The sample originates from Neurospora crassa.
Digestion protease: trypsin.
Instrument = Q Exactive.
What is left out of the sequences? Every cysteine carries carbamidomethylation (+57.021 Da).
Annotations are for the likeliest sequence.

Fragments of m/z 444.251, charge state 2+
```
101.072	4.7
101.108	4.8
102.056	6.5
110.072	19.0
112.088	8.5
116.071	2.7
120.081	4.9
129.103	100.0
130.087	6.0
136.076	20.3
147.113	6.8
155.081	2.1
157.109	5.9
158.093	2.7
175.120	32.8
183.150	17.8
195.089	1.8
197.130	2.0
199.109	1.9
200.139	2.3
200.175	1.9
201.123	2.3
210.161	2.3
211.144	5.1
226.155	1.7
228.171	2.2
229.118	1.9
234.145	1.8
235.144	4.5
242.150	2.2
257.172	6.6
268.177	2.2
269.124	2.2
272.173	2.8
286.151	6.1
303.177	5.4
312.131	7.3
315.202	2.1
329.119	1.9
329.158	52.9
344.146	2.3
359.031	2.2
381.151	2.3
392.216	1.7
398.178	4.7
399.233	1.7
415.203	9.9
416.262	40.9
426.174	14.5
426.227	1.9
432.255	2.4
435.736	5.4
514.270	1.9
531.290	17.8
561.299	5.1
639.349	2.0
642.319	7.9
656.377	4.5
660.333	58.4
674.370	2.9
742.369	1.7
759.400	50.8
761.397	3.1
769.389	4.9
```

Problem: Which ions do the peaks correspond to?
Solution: 175.120 y1; 303.177 y2; 416.262 y3; 531.290 y4; 660.333 y5; 759.400 y6; 228.171 b2; 157.109 y1-H2O; 158.093 y1-NH3; 286.151 y2-NH3; 399.233 y3-NH3; 642.319 y5-H2O; 742.369 y6-NH3; 210.161 b2-H2O; 211.144 b2-NH3; 101.108 a1; 200.175 a2; 435.736 parent-NH3++; 201.123 internal-VE-CO; 229.118 internal-VE; 242.150 internal-LQ; 344.146 internal-VED; 101.072 Imm-Q; 102.056 Imm-E; 112.088 Imm-R-NH3

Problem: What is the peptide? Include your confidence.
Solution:
1. KVEDLQR, probability 99%

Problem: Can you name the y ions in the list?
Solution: y1, y2, y3, y4, y5 and y6.